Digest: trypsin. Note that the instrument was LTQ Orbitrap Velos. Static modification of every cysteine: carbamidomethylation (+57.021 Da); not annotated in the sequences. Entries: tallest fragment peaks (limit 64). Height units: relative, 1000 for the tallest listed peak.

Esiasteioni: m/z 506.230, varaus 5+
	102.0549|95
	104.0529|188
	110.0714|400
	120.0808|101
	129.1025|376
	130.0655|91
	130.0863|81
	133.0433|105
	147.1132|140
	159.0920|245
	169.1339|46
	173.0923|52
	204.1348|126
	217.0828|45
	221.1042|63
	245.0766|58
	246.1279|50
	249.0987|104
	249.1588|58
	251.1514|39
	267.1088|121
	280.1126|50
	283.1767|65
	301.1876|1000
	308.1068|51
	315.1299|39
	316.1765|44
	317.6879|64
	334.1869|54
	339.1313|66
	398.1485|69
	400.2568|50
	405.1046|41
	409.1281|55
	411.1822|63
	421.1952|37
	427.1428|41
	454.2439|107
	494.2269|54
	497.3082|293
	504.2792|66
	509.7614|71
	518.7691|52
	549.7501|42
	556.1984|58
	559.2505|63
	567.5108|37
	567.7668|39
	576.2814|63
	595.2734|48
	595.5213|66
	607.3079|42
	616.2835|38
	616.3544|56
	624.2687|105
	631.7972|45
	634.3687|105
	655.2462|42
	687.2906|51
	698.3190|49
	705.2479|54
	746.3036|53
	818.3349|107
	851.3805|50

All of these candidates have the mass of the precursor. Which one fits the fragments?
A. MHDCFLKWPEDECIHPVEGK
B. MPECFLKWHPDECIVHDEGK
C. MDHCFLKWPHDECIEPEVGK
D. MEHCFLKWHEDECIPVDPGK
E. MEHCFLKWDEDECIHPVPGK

Best fit: E

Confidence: 99%
What each peak is: Imm-E at 102.0549 | Imm-M at 104.0529 | Imm-H at 110.0714 | Imm-F at 120.0808 | y1-H2O at 129.1025 | y1-NH3 at 130.0863 | Imm-C(cam) at 133.0433 | y1 at 147.1132 | Imm-W at 159.0920 | y2 at 204.1348 | DE-CO internal at 217.0828 | DE internal at 245.0766 | EH-H2O internal at 249.0987 | y5 2+ at 249.1588 | IH internal at 251.1514 | EH internal at 267.1088 | CF-CO internal at 280.1126 | y3-H2O at 283.1767 | y3 at 301.1876 | CF internal at 308.1068 | y6 2+ at 317.6879 | HPV internal at 334.1869 | b3 at 398.1485 | y4 at 400.2568 | EHC-H2O internal at 409.1281 | CIH internal at 411.1822 | EHC internal at 427.1428 | y8 2+ at 454.2439 | y5 at 497.3082 | y9-H2O 2+ at 509.7614 | y9 2+ at 518.7691 | KWDE internal at 559.2505 | y10-NH3 2+ at 567.7668 | y10 2+ at 576.2814 | b9 2+ at 624.2687 | y11-H2O 2+ at 631.7972 | y6 at 634.3687 | y12 2+ at 698.3190 | b5 at 705.2479 | b11 2+ at 746.3036 | b6 at 818.3349